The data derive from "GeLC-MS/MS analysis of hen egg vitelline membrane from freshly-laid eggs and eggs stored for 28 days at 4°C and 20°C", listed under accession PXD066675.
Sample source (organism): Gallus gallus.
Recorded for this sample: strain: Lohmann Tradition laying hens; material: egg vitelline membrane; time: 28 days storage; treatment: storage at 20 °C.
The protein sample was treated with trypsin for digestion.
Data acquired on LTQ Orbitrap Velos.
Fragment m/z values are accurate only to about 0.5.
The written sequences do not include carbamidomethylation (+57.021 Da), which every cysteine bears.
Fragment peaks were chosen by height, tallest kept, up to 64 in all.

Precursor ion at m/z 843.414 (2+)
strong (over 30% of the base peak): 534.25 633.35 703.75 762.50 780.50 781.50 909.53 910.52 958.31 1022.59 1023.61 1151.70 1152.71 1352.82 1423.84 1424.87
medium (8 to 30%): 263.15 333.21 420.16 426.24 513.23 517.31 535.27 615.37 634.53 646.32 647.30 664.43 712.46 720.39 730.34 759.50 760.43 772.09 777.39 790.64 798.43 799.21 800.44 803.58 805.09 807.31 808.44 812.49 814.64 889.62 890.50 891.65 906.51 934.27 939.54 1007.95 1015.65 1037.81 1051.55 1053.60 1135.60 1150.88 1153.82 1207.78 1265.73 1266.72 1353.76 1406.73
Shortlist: {"YVASNELEFVNSWK": "very strong"}
Calculated monoisotopic mass: 1684.8097 Da
Explained intensity: 63%
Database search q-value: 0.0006
Measured neutral mass: 1684.813 Da
Residues whose order the peaks leave open: Y1-V2, N11-S12, W13-K14
Explained peaks: 780.50 = y6, 909.53 = y7, 1022.59 = y8, 534.25 = y4, 1423.84 = y12, 1152.71 = b10, 1151.70 = y9, 1023.61 = y8 iso1, 781.50 = y6 iso1, 633.35 = y5, 1424.87 = y12 iso1, 1352.82 = y11, 910.52 = y7 iso1, 712.46 = y12++, 1265.73 = y10, 647.30 = b6-NH3, 1053.60 = b9, 760.43 = b7-NH3, 777.39 = b7, 517.31 = b5-H2O or y4-NH3, 1153.82 = b10 iso1, 906.51 = b8, 759.50 = b7-H2O, 634.53 = y5 iso1, 1135.60 = b10-NH3, 1406.73 = y12-NH3, 333.21 = y2, 263.15 = b2, 646.32 = b6-H2O, 664.43 = b6